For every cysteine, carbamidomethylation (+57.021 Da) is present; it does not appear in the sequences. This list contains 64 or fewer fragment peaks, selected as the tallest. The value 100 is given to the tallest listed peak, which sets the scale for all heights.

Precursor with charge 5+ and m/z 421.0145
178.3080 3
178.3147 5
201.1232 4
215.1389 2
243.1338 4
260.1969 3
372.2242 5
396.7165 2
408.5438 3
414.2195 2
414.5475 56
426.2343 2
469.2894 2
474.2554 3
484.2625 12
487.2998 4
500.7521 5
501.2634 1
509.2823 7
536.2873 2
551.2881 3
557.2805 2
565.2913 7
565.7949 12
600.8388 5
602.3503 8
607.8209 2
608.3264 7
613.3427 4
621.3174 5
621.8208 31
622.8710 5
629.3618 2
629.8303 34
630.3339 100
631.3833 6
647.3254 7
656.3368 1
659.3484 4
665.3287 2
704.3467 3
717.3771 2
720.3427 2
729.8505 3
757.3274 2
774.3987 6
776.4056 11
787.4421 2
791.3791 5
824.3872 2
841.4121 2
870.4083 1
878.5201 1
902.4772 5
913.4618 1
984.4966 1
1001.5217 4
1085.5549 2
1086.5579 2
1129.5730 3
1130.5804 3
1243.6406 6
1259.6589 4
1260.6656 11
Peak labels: y3-NH3 at 372.2242 | b5-H2O at 551.2881 | c12^2 at 729.8505 | b2 at 215.1389 | c10^2 at 607.8209 | c11^2 at 665.3287
Suggested sequence: ITEQPLKEEEDEDRKNK
Chance of being right: 0.80
Alternatives: something else, 0.20

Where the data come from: Source species: Homo sapiens. Digestion of the proteins employed trypsin. Instrument = Orbitrap Fusion Lumos; fragmentation = EThcD.